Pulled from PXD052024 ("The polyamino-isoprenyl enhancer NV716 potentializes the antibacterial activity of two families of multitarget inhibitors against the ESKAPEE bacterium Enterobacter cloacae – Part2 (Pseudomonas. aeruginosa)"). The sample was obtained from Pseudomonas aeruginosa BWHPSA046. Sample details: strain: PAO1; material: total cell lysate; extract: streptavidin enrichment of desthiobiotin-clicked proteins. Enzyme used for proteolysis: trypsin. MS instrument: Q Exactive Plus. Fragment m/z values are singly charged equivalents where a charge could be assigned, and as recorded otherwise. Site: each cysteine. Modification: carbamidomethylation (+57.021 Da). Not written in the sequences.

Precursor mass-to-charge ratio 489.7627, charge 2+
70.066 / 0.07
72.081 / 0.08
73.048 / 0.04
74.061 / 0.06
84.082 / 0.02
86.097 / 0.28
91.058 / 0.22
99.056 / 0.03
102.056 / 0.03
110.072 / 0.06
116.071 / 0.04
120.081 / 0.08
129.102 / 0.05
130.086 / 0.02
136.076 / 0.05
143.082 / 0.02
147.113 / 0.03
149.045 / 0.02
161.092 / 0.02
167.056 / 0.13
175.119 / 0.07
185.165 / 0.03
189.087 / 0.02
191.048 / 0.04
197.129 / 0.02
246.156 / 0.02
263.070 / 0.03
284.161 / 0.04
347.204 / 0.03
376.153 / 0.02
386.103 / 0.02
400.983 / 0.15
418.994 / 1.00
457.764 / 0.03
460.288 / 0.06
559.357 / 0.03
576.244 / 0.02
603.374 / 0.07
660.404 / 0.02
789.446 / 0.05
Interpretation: M(+15.99)DIIETIK, fairly high, 90%
Molecular formula: C42H75N9O15S; Cleavages seen: 3 of 7; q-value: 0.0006; Protein match: Glutaredoxin (grxD, A0A2V3DGD9); Position in protein: 1-8; Order not shown by the fragments: M1-D2, I4-I7
Ions assigned: 74.06 immonium T, 84.08 immonium K-NH3, 86.10 immonium L/I, 102.06 immonium E, 129.10 y1-H2O, 130.09 y1-NH3, 147.11 y1, 263.07 b2, 376.15 b3, 457.76 prec-CH4SO++, 603.37 y5